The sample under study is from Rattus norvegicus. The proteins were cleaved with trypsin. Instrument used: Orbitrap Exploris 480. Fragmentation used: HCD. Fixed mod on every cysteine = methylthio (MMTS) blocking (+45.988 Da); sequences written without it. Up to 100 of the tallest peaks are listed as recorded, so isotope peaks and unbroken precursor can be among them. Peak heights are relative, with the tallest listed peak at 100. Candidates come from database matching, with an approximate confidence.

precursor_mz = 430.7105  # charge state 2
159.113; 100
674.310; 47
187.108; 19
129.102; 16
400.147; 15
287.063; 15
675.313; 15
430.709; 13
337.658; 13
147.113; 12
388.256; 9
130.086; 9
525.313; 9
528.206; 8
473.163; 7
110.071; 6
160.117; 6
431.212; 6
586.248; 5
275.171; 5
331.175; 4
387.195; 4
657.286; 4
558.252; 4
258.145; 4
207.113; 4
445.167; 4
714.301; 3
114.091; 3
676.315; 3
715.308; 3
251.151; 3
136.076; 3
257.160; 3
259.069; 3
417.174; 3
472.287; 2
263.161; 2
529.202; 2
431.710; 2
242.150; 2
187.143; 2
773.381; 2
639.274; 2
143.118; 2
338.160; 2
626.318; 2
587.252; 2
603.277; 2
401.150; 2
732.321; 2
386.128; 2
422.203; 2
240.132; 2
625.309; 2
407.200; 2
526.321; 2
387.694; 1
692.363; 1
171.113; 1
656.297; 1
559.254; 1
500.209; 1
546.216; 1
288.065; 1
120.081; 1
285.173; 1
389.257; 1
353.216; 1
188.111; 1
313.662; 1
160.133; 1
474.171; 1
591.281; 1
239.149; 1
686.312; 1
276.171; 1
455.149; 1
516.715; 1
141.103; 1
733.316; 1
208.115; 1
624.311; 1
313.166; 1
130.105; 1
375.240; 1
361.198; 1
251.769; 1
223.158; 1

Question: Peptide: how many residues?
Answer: 7 residues in total.

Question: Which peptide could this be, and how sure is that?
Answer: {"SVCHLQK": "99%"}

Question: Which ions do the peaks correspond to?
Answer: [(147.113, "y(1)"), (275.171, "y(2)"), (388.256, "y(3)"), (525.313, "y(4)"), (263.161, "y(4) 2+"), (674.310, "y(5)"), (337.658, "y(5) 2+"), (773.381, "y(6)"), (387.195, "y(6) 2+"), (187.108, "b(2)"), (473.163, "b(4)"), (586.248, "b(5)"), (714.301, "b(6)"), (129.102, "y(1)-H2O"), (130.086, "y(1)-NH3"), (257.160, "y(2)-H2O"), (258.145, "y(2)-NH3"), (657.286, "y(5)-NH3"), (455.149, "b(4)-H2O"), (159.113, "a(2)"), (445.167, "a(4)"), (558.252, "a(5)"), (686.312, "a(6)"), (430.709, "prec 2+"), (242.150, "int(LQ)"), (251.151, "int(HL)"), (259.069, "int(CH-CO)"), (287.063, "int(CH)"), (400.147, "int(CHL)"), (528.206, "int(CHLQ)"), (110.071, "H immonium"), (130.105, "y(1)-H2O M+1"), (160.117, "a(2) M+1"), (188.111, "b(2) M+1"), (288.065, "int(CH) M+1"), (338.160, "y(5) 2+ M+1"), (387.694, "y(6) 2+ M+1"), (389.257, "y(3) M+1"), (401.150, "int(CHL) M+1"), (431.212, "prec 2+ M+1"), (431.710, "prec 2+ M+2"), (474.171, "b(4) M+1"), (526.321, "y(4) M+1"), (559.254, "a(5) M+1"), (587.252, "b(5) M+1"), (675.313, "y(5) M+1"), (676.315, "y(5) M+2"), (715.308, "b(6) M+1")]

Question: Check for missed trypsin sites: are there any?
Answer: The peptide contains none.

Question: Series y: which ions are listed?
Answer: y1, y2, y3, y4, y5 and y6.

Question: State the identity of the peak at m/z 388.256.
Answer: What appears at m/z 388.256 is y(3), namely the last 3 residues (LQK), charge 1+.